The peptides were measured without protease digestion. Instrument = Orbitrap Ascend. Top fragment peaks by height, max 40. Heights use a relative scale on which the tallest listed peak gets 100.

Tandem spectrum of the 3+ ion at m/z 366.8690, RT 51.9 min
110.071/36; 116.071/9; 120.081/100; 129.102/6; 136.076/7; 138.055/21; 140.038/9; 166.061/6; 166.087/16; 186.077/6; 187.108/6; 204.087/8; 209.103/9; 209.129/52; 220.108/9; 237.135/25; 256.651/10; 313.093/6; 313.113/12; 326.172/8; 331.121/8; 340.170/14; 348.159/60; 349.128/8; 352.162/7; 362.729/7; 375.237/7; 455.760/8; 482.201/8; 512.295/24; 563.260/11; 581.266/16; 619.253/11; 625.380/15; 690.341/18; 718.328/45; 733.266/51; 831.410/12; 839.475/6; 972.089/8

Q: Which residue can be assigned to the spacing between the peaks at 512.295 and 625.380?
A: The gap equals 113.085 and corresponds to leucine or isoleucine (L/I), which has a residue mass of 113.084.

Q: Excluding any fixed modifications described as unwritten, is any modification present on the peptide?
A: No, there is none to report.

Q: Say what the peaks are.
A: H immonium at 110.071; y(4) 2+ at 256.651; y(6) 2+ at 362.729; y(3) at 375.237; y(8) 2+ at 455.760; y(4) at 512.295; y(5) at 625.380; y(7) at 839.475

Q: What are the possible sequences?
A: {"STADVLHSRI": "99%"}

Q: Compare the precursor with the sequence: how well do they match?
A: +2.0 ppm, based on a calculated m/z of 366.8683.

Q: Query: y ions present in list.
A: y3, y4, y5, y6, y7 and y8.